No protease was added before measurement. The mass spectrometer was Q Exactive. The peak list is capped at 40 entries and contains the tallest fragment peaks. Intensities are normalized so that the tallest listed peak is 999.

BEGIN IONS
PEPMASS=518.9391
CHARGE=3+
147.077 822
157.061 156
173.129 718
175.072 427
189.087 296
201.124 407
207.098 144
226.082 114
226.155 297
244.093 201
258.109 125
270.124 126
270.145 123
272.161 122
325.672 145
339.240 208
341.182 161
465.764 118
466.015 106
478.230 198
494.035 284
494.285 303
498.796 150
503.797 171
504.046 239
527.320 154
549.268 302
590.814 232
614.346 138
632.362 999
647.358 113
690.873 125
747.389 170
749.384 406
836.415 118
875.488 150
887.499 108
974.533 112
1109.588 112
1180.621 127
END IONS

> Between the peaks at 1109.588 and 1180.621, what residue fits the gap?
It works out to 71.033, which fits alanine (A) (residue mass 71.037).

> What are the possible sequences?
SSSIASFKDPKISTS - 99%

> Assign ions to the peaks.
632.362,y6
147.077,a2
173.129,internal SI-CO
175.072,b2
201.124,internal SI
226.155,internal PK
189.087,y2-H2O
590.814,y11++
339.240,internal PKI
244.093,b3-H2O
478.230,internal SFKD
747.389,y7
341.182,internal KDP
157.061,b2-H2O
527.320,internal PKIST
875.488,y8
207.098,y2
614.346,y6-H2O
1180.621,y11
690.873,y13++
272.161,internal SIA
647.358,y12++
1109.588,y10

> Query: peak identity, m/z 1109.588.
The signal at m/z 1109.588 is annotated y10: the last 10 residues (SFKDPKISTS), charge 1+.